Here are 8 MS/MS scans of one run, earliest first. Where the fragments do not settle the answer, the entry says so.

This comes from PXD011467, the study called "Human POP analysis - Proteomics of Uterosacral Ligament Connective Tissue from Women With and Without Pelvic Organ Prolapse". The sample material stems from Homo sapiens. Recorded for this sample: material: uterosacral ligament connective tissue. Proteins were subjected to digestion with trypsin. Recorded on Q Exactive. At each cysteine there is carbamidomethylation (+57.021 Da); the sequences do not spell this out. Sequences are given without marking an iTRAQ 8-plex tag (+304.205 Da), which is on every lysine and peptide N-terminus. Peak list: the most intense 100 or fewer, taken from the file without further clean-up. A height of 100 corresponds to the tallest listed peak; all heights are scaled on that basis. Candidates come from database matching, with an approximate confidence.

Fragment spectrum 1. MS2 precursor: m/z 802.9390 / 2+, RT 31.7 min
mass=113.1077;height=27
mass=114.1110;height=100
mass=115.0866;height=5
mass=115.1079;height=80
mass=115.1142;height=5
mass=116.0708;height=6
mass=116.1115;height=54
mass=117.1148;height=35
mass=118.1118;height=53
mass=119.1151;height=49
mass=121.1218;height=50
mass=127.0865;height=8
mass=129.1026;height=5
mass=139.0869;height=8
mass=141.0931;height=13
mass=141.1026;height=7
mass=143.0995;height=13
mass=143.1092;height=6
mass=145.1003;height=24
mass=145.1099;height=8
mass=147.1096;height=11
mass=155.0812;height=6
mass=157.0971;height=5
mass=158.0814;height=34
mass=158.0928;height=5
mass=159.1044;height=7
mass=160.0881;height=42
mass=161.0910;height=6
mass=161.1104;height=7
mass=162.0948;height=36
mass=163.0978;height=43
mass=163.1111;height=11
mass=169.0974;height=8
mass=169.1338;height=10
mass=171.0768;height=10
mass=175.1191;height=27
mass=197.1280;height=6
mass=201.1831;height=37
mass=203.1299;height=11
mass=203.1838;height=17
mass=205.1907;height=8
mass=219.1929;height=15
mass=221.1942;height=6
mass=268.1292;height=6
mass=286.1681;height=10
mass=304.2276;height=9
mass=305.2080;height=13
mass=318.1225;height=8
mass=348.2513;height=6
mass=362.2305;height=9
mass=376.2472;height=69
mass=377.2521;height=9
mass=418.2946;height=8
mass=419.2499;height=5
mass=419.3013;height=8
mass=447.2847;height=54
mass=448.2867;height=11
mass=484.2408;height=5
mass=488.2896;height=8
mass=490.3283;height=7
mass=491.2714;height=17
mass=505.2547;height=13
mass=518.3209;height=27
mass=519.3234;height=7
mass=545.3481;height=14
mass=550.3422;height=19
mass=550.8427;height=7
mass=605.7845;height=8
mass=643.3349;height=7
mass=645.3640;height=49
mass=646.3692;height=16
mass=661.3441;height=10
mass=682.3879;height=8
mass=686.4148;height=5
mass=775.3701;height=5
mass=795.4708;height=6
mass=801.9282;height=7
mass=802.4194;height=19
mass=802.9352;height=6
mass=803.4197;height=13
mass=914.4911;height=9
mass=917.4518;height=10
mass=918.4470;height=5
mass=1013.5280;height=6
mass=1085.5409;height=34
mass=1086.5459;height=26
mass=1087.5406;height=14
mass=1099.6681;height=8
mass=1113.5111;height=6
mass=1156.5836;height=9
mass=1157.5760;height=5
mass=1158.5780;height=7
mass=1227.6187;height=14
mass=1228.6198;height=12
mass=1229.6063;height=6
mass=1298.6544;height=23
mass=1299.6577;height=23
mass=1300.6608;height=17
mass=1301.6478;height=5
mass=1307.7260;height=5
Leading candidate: AAAPAPVSEAVCR as its M+2 isotope, secure
Modifications: only the fixed ones; Formula: C61[13C]7H115N20[15N]O21S; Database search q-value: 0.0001; Residues the ladder does not order: P4-A5, P6-E9, A10-C12
What each peak is:
114.11: reporter
115.11: reporter
376.25: b1
116.11: reporter
447.28: b2
118.11: reporter
121.12: reporter
119.12: reporter
117.11: reporter
1085.54: y10
113.11: reporter
175.12: y1
518.32: b3
1086.55: y10 iso1
1087.54: y10 iso2
1227.62: y12
505.25: y4
1228.62: y12 iso1
448.29: b2 iso1
917.45: y8
1156.58: y11
377.25: b1 iso1
318.12: y2-NH3
490.33: a3
519.32: b3 iso1
801.93: parent++
348.25: a1
686.41: b5
484.24: int PVSEA
158.09: y1-NH3
918.45: y8 iso1
115.11: reporter

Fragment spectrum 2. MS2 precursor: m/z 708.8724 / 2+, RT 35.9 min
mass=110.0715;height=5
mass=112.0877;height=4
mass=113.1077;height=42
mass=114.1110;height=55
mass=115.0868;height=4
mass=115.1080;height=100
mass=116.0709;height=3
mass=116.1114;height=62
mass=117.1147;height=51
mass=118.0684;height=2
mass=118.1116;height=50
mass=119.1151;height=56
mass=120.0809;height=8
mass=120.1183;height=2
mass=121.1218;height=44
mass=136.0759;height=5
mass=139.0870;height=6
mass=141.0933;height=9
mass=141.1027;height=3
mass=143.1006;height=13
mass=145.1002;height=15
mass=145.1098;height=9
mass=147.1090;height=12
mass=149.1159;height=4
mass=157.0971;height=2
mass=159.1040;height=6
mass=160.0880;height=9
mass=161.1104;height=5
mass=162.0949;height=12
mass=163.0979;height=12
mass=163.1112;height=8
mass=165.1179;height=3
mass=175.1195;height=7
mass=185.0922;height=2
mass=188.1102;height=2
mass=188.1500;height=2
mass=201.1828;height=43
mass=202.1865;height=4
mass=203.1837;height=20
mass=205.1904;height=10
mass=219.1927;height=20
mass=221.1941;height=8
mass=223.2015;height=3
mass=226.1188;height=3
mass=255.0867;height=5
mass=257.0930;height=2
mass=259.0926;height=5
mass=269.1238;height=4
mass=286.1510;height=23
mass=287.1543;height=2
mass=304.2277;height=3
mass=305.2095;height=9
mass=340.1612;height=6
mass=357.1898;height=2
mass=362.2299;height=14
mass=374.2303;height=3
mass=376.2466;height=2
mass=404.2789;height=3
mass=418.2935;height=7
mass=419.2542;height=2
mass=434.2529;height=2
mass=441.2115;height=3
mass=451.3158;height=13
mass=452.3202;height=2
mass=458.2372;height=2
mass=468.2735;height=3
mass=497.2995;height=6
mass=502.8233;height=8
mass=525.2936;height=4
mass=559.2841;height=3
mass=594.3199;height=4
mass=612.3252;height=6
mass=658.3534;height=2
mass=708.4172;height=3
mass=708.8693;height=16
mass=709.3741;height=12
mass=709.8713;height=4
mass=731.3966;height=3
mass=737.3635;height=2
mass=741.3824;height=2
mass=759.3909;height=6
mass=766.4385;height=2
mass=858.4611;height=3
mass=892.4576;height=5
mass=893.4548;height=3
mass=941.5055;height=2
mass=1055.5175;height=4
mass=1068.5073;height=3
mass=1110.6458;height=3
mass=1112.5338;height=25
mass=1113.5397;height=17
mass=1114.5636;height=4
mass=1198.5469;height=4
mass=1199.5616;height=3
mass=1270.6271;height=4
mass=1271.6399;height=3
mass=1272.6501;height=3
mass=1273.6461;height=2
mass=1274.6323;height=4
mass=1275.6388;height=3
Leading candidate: GYSFVTTAE[Dehydrated]R, probable
Modifications: dehydration on E9; Formula: C57[13C]7H97N16[15N]O19; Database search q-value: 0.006; Residues the ladder does not order: none
What each peak is:
115.11: reporter
116.11: reporter
119.12: reporter
114.11: reporter
117.11: reporter
118.11: reporter
121.12: reporter
113.11: reporter
286.15: y2
362.23: b1
175.12: y1
759.39: b4
340.16: y3-NH3
612.33: b3
497.30: a2
136.08: Imm-Y
892.46: y8
525.29: b2
269.12: y2-NH3
112.09: Imm-R-NH3
1055.52: y9
594.32: b3-H2O
858.46: b5
559.28: y5
893.45: y8 iso1
441.21: y4-NH3
357.19: y3
120.12: reporter
287.15: y2 iso1
741.38: b4-H2O
941.51: b6-H2O
458.24: y4
658.35: y6

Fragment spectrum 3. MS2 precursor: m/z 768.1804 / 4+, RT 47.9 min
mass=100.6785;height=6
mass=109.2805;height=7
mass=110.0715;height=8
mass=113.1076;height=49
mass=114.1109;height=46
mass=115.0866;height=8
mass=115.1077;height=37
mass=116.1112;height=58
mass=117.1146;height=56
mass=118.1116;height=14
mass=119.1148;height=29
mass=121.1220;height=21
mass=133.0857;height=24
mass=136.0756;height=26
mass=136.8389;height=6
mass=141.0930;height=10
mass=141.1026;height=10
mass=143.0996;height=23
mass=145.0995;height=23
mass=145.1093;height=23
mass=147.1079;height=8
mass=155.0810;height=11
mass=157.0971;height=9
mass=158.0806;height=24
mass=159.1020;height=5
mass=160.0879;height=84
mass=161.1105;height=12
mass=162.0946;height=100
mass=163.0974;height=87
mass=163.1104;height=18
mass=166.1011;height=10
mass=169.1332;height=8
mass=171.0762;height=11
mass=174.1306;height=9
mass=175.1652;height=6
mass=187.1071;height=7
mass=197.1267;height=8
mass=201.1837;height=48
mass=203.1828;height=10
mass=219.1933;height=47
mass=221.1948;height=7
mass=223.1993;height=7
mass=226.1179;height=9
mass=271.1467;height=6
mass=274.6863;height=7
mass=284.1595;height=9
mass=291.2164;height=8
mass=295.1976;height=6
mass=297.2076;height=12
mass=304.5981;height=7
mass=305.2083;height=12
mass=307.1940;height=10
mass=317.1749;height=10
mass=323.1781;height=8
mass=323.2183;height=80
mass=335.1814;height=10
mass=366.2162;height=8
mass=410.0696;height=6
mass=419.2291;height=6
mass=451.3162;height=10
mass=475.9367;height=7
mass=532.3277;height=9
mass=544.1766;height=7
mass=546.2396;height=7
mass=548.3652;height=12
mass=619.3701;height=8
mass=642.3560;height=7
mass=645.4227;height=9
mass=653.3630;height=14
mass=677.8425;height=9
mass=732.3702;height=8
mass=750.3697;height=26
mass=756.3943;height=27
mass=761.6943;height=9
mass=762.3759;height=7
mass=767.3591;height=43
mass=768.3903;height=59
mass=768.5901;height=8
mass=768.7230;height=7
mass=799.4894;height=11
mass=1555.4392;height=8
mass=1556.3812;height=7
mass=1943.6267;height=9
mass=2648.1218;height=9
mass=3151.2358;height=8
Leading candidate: NLSPTPASPNQGPPPQVPVSPGPPK as its M+1 isotope, uncertain
What each peak is:
323.22: y3++
116.11: reporter
117.11: reporter
113.11: reporter
114.11: reporter
115.11: reporter
119.11: reporter
121.12: reporter
118.11: reporter
548.37: y2
799.49: y5
451.32: y1
645.42: y3
532.33: b2
619.37: b3
274.69: y2++

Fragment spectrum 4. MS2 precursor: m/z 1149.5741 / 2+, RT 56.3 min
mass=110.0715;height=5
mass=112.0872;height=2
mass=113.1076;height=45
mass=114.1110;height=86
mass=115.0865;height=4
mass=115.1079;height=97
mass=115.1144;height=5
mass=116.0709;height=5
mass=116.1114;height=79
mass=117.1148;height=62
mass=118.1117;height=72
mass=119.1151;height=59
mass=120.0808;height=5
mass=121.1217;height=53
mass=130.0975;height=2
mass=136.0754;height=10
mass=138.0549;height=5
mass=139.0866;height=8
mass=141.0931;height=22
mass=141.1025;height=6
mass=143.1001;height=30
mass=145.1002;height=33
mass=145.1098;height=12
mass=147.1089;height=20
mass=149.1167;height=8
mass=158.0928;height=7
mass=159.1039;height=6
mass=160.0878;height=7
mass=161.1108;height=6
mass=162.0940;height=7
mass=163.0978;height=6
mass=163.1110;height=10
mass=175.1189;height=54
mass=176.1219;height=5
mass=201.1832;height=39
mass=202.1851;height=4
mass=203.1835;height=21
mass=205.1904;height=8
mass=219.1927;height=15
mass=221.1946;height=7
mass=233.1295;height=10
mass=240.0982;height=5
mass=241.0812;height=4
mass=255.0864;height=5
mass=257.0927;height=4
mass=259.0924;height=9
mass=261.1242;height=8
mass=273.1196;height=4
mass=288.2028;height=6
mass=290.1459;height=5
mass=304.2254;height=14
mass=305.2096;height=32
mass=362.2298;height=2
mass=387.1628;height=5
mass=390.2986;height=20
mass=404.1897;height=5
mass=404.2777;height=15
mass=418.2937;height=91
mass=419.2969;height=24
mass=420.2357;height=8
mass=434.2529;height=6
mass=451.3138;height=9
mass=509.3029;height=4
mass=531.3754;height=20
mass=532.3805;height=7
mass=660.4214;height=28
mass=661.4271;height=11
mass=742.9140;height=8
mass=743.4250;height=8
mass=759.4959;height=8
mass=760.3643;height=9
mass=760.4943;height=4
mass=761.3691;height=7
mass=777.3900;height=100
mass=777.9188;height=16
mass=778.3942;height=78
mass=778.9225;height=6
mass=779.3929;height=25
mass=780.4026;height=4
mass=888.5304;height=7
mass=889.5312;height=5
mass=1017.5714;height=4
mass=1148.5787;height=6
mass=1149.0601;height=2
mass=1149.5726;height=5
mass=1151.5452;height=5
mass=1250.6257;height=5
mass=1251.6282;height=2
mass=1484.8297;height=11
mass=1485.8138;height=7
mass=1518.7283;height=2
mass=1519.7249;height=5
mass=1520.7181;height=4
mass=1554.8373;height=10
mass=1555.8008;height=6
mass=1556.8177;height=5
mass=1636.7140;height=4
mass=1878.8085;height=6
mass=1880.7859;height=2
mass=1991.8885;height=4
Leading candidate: IIEVEEEQ[Deamidated]EDPYLNDR as its M+2 isotope, favoured / IIEVEEEQEDPYLNDR as its M+3 isotope, outside chance
What each peak is for the first candidate:
777.39: y6
115.11: reporter
418.29: b1
114.11: reporter
116.11: reporter
778.39: y6 iso1
118.11: reporter
117.11: reporter
119.12: reporter
175.12: y1
121.12: reporter
113.11: reporter
305.21: tag ion
660.42: b3
779.39: y6 iso2
419.30: b1 iso1
531.38: b2
390.30: a1
661.43: b3 iso1
233.13: int PY-CO
136.08: Imm-Y
760.36: y6-NH3
259.09: int EE
261.12: int PY
759.50: b4
158.09: y1-NH3
761.37: y6-NH3 iso1
888.53: b5
532.38: b2 iso1
1878.81: y15
290.15: y2
115.11: reporter
387.16: y3-NH3
1519.72: b10
176.12: y1 iso1
404.19: y3
889.53: b5 iso1
1520.72: b10 iso1
760.49: b4 iso1
1017.57: b6
780.40: y6 iso3
241.08: int EE-H2O
273.12: y2-NH3
1636.71: y13
112.09: Imm-R-NH3

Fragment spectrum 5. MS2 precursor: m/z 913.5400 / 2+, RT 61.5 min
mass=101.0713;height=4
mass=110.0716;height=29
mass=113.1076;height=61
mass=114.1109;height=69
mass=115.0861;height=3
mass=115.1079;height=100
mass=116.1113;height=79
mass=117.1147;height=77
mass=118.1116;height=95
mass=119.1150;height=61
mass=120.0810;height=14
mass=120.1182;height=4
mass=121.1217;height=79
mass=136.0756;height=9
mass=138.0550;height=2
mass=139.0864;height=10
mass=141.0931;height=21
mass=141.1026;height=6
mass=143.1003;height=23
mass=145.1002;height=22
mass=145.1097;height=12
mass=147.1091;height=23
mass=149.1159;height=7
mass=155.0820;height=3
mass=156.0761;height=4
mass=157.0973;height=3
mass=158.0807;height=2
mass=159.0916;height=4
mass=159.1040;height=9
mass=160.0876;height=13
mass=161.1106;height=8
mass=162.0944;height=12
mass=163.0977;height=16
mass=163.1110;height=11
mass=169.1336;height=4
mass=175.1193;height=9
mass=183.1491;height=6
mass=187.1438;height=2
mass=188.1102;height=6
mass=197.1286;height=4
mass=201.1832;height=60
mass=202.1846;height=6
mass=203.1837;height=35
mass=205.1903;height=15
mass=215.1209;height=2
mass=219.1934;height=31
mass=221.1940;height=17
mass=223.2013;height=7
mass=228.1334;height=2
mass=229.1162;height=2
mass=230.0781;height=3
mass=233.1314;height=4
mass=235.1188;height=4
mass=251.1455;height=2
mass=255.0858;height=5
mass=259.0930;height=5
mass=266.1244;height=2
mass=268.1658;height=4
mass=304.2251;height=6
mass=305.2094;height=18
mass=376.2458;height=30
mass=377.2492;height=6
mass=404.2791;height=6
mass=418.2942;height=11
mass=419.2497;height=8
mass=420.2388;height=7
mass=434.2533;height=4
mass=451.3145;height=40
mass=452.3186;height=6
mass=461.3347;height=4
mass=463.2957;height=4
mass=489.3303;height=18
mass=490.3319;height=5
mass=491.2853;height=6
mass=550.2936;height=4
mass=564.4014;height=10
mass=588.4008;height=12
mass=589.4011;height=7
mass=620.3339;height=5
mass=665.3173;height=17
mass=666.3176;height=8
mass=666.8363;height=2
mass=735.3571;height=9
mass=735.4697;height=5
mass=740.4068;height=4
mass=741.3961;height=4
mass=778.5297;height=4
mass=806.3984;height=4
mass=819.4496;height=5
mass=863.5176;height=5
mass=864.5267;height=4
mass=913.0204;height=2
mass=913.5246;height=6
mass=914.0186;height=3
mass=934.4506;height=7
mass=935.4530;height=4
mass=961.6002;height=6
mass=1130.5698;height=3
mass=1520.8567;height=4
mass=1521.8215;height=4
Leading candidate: WEDAQITLLK as its M+1 isotope, probable
Modifications: only the fixed ones; Formula: C70[13C]14H137N19[15N]2O23; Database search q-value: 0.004; Residues the ladder does not order: T7-L8
What each peak is:
115.11: reporter
118.11: reporter
121.12: reporter
116.11: reporter
117.11: reporter
114.11: reporter
119.12: reporter
113.11: reporter
451.31: y1
305.21: tag ion
564.40: y2
735.36: b3
934.45: b5
491.29: b1
452.32: y1 iso1
620.33: b2
159.09: Imm-W
463.30: a1
778.53: y4
120.12: reporter
935.45: b5 iso1
101.07: Imm-Q
806.40: b4
1130.57: b7-H2O

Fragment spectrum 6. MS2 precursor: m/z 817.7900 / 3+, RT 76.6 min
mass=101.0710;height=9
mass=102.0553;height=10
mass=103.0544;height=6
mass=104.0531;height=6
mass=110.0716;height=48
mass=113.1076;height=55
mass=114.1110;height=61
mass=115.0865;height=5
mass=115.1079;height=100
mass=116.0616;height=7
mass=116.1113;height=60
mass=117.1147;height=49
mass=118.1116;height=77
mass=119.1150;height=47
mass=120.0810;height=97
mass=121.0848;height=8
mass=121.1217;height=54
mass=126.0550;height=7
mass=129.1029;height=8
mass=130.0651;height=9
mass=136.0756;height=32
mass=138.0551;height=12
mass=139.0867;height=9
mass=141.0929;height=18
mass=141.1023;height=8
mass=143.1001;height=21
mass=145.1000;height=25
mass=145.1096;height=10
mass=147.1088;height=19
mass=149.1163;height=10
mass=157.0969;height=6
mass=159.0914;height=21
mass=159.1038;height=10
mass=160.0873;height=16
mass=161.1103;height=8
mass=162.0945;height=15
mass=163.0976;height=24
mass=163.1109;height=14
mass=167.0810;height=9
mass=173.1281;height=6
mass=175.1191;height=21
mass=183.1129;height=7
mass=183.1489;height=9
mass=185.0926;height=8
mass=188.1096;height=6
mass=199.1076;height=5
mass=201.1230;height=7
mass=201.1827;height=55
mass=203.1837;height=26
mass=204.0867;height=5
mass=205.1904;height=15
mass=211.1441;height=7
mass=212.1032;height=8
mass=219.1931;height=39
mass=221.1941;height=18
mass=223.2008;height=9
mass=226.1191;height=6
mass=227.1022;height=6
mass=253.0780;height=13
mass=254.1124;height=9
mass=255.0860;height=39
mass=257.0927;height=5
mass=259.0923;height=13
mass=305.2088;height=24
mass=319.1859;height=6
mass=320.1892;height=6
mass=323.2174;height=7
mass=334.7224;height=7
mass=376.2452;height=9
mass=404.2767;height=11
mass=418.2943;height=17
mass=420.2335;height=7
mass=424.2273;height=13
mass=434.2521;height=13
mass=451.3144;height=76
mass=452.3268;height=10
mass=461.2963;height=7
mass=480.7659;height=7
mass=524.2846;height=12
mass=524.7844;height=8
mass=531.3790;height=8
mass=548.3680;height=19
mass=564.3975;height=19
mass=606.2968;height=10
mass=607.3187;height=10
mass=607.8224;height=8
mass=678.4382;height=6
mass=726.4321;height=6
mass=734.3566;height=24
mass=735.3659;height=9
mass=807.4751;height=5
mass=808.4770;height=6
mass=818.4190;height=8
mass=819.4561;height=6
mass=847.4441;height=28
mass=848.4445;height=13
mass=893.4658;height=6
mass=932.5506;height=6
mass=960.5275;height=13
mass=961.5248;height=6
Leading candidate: EGDQLLSTTVFFENIK as its M+2 isotope, secure
Modifications: only the fixed ones; Formula: C97[13C]14H177N25[15N]2O34; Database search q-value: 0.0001; Residues the ladder does not order: G2-D3, S7-F12
What each peak is:
115.11: reporter
118.11: reporter
451.31: y1
114.11: reporter
116.11: reporter
113.11: reporter
121.12: reporter
117.11: reporter
119.12: reporter
847.44: b5
734.36: b4
305.21: tag ion
564.40: y2
960.53: b6
848.44: b5 iso1
434.25: b1
606.30: b3
102.06: Imm-E
101.07: Imm-Q
735.37: b4 iso1
678.44: y3
808.48: y4 iso1
961.52: b6 iso1
807.48: y4

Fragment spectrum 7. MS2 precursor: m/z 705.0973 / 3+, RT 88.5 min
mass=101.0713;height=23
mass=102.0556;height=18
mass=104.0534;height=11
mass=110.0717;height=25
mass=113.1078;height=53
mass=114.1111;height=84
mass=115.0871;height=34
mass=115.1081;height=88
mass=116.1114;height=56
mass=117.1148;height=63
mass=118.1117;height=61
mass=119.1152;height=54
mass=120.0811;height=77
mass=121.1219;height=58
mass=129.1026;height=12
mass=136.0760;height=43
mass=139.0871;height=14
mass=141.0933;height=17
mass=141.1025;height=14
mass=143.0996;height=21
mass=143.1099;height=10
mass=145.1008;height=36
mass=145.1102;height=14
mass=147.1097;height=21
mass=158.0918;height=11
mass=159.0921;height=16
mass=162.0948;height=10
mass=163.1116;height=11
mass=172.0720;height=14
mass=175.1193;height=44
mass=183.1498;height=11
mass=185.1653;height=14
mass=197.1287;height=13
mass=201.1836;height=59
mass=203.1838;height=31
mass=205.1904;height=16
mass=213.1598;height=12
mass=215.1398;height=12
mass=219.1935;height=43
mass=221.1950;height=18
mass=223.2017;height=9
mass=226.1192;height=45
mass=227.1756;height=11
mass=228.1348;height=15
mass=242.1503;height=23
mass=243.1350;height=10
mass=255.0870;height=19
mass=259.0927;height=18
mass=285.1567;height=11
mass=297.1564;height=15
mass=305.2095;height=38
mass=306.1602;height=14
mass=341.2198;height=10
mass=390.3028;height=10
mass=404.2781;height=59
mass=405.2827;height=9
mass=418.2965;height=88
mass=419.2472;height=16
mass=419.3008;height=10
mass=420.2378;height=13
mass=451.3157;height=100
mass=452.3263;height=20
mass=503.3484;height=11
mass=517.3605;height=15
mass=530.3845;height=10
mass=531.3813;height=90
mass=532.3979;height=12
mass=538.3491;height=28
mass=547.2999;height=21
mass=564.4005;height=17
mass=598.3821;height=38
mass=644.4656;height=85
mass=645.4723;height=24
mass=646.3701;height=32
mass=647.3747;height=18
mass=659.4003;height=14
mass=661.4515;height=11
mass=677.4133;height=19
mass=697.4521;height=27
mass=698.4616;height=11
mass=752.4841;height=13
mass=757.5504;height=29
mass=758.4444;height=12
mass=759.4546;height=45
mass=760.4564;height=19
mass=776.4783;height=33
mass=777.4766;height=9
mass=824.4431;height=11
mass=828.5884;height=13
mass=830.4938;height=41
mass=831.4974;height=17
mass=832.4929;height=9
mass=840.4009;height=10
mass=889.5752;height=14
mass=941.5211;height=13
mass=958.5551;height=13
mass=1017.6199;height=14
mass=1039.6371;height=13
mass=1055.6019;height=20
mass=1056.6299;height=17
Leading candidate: LIILANGGPQALVQIMR as its M+2 isotope, probable / LIILAN[Deamidated]GGPQALVQIMR as its M+1 isotope, outside chance
Modifications: only the fixed ones; Formula: C88[13C]7H167N26[15N]O24S; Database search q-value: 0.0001; Residues the ladder does not order: N6-G8
What each peak is for the first candidate:
531.38: b2
418.30: b1
115.11: reporter
644.47: b3
114.11: reporter
117.11: reporter
118.11: reporter
121.12: reporter
116.11: reporter
119.12: reporter
113.11: reporter
759.45: y6
175.12: y1
830.49: y7
646.37: y5
757.55: b4
645.47: b3 iso1
101.07: Imm-Q
547.30: y4
1055.60: y9
760.46: y6 iso1
647.37: y5 iso1
831.50: y7 iso1
419.25: y3
297.16: int PQA
306.16: y2
828.59: b5
941.52: y8-NH3
958.56: y8
1039.64: b8-NH3
104.05: Imm-M
158.09: y1-NH3
341.22: int LVQ
390.30: a1
419.30: b1 iso1

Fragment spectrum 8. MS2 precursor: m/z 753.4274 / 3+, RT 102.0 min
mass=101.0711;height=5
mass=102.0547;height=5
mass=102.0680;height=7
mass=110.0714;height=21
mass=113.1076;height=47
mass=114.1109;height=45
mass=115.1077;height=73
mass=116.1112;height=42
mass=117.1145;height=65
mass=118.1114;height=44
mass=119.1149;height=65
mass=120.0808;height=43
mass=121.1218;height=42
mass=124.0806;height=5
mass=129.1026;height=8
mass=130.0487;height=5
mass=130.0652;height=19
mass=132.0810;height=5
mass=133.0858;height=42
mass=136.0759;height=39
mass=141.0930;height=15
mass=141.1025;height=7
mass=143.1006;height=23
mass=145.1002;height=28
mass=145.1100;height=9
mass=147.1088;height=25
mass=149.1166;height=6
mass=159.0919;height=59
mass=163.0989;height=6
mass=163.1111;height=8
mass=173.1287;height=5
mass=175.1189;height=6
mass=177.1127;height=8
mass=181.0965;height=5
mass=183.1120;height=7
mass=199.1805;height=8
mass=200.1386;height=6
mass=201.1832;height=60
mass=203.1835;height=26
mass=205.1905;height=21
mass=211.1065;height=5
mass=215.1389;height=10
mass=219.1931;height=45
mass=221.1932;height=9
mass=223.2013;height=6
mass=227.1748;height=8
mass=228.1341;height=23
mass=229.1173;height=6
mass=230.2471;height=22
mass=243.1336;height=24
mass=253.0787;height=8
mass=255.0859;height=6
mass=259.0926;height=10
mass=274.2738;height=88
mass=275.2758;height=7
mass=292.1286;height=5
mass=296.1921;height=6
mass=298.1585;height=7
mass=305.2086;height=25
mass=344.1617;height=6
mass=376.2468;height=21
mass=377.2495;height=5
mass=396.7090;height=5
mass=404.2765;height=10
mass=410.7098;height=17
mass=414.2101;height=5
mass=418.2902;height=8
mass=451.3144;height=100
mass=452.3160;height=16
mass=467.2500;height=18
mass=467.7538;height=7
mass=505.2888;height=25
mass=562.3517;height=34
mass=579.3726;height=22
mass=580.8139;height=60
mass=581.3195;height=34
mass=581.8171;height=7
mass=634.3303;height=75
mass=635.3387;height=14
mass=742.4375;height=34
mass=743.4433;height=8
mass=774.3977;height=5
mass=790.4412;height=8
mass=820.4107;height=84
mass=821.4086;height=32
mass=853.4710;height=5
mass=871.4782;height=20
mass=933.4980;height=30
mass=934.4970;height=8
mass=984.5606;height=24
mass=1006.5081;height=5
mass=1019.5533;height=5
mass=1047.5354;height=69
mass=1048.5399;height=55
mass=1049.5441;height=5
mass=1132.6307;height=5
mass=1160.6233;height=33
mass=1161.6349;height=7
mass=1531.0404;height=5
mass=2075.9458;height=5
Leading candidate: AEEWLNLLLEYQK as its M+1 isotope, secure
Modifications: only the fixed ones; Formula: C91[13C]14H165N23[15N]2O29; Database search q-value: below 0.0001; Residues the ladder does not order: none
What each peak is:
451.31: y1
820.41: b4
634.33: b3
115.11: reporter
1047.54: b6
117.11: reporter
119.11: reporter
159.09: Imm-W
1048.54: b6 iso1
113.11: reporter
114.11: reporter
118.11: reporter
121.12: reporter
116.11: reporter
136.08: Imm-Y
562.35: y2-NH3
742.44: y3
1160.62: b7
821.41: b4 iso1
933.50: b5
505.29: b2
305.21: tag ion
243.13: int LE
984.56: y5
228.13: int LN
579.37: y2
376.25: b1
871.48: y4
452.32: y1 iso1
635.34: b3 iso1
215.14: int LE-CO
259.09: int EE
199.18: int LL-CO
934.50: b5 iso1
227.17: int LL
743.44: y3 iso1
1161.63: b7 iso1
200.14: int LN-CO
414.21: int WLN
101.07: Imm-Q
102.05: Imm-E
292.13: int YQ
853.47: y4-H2O
1049.54: b6 iso2
1132.63: a7
377.25: b1 iso1